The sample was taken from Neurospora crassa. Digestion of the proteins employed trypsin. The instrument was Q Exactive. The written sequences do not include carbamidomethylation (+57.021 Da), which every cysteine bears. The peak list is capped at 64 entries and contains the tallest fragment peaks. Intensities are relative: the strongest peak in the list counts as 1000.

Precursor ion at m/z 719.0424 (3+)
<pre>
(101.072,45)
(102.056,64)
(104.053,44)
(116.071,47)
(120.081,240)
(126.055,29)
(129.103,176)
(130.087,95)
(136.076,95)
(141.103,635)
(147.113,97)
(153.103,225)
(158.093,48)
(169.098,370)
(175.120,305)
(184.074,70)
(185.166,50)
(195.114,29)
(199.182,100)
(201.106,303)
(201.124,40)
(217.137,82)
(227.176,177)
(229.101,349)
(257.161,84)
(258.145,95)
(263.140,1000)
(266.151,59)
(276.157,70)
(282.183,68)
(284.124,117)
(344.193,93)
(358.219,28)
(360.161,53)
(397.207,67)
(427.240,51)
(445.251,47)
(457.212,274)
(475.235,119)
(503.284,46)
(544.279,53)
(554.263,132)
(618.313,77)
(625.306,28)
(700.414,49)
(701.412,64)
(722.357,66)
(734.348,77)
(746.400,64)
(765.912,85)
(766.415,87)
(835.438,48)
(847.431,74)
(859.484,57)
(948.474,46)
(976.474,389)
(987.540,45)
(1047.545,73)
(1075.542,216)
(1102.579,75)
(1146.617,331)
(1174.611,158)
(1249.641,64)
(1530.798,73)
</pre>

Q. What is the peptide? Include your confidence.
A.
1. APPMIDPALFDQLKDNIEK (0.99)

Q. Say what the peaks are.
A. 147.113 = y1; 276.157 = y2; 503.284 = y4; 618.313 = y5; 746.400 = y6; 859.484 = y7; 987.540 = y8; 1102.579 = y9; 1249.641 = y10; 1530.798 = y13; 765.912 = y13^2; 169.098 = b2; 266.151 = b3; 625.306 = b6; 722.357 = b7; 129.103 = y1-H2O; 130.087 = y1-NH3; 258.145 = y2-H2O; 141.103 = a2; 282.183 = internal PAL; 284.124 = internal DPA; 360.161 = internal MID; 397.207 = internal IDPA; 457.212 = internal PMID; 544.279 = internal PALFD; 554.263 = internal PPMID; 101.072 = Imm-Q; 102.056 = Imm-E; 104.053 = Imm-M; 120.081 = Imm-F; 766.415 = y13^2 iso1

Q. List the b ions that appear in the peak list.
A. b2, b3, b6 and b7.

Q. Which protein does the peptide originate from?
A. Recombination hotspot-binding protein (tsn, Q1K6Z0), residues 2 to 20.

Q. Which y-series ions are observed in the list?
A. y1, y2, y4, y5, y6, y7, y8, y9, y10 and y13.

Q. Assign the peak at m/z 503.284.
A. That's y4 at m/z 503.284, in other words the last 4 residues (NIEK), charge 1+.